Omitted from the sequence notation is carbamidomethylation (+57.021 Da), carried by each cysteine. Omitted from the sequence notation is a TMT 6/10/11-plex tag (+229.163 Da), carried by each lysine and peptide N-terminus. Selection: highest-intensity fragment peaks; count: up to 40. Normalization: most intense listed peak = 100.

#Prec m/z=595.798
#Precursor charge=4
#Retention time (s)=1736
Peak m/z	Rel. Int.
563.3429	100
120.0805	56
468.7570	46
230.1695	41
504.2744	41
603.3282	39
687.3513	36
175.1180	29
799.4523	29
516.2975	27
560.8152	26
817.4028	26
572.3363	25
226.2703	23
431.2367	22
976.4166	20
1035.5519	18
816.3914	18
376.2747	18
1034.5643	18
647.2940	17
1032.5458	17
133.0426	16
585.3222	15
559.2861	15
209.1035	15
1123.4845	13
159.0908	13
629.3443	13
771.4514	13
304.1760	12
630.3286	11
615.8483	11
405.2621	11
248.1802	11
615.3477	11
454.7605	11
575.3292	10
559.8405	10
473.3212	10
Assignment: GTQSPVHALHFCEGAQAQGR [99%]
Modifications: only the fixed ones; Calculated monoisotopic mass: 2379.1705 Da; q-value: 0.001; From protein: Guanine nucleotide-binding protein subunit beta-like protein 1 (GNB1L, Q9BYB4); Residues whose order the peaks leave open: G1-Q3, P5-V6, A17-G19
Peak annotations: 120.0805 immonium F, 133.0426 immonium C(cam), 175.1180 y1, 209.1035 int HA, 230.1695 intact tag, 431.2367 y4, 468.7570 b7^2, 504.2744 b8^2, 516.2975 b3, 559.2861 y5, 560.8152 b9^2, 575.3292 a4, 585.3222 b4-H2O, 603.3282 b4, 629.3443 b10^2, 630.3286 y6, 687.3513 y7, 771.4514 a6, 799.4523 b6, 816.3914 y8, 976.4166 y9, 1123.4845 y10

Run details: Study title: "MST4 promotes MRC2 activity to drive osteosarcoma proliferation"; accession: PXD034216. The sample material stems from Homo sapiens. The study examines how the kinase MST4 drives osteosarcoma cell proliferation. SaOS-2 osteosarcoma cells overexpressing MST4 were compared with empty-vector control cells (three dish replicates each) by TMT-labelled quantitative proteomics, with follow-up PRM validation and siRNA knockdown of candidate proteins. Recorded for this sample: strain: SaOS-2; material: osteosarcoma cells; tmt mix: MST4 overexpression and empty vector control, three replicates each. Enzymatic digestion was performed using trypsin. The peptide ions were fragmented by HCD; the mass spectrometer was Orbitrap Fusion.